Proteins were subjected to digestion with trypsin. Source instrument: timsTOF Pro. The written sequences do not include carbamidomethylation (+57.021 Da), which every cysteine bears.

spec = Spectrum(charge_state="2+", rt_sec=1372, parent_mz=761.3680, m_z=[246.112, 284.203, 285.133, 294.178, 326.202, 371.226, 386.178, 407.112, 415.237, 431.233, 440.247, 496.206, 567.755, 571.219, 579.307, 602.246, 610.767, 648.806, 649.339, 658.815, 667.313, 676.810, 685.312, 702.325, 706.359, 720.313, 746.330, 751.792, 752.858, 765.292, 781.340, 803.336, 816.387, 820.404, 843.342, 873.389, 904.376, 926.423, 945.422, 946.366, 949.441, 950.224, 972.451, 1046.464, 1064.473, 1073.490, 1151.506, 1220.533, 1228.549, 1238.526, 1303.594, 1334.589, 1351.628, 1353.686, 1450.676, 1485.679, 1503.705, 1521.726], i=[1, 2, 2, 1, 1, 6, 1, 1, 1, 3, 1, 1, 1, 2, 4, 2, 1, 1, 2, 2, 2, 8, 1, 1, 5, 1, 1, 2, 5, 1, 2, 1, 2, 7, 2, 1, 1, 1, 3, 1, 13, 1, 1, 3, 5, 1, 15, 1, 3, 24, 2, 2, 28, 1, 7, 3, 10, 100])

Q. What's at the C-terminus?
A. K, lysine.

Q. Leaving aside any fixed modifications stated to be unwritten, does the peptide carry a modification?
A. No reportable modification.

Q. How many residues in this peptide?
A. It has 14 residues.

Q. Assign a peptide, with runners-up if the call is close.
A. {"AVLSSDENGAFHFK": "confident, 99%"}

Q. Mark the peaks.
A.
y2 294.178
y3 431.233
y5 649.339
y6 706.359
y7 820.404
y8 949.441
y9 1064.473
y10 1151.506
y11 1238.526
y12 1351.628
y13 1450.676
b4 371.226
b7 702.325
b9 873.389
b12 1228.549
y9-H2O 1046.464
y11-H2O 1220.533
y11-H2O++ 610.767
y12-NH3 1334.589
y12-H2O++ 667.313
b5-H2O 440.247
b10-H2O 926.423
b11-H2O 1073.490
parent-NH3++ 752.858
parent 1521.726
int. FH 285.133

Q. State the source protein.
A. Hydroxyquinol 1,2-dioxygenase (PDIGIT_LOCUS2789, A0A9W4U5N8), residues 181 to 194.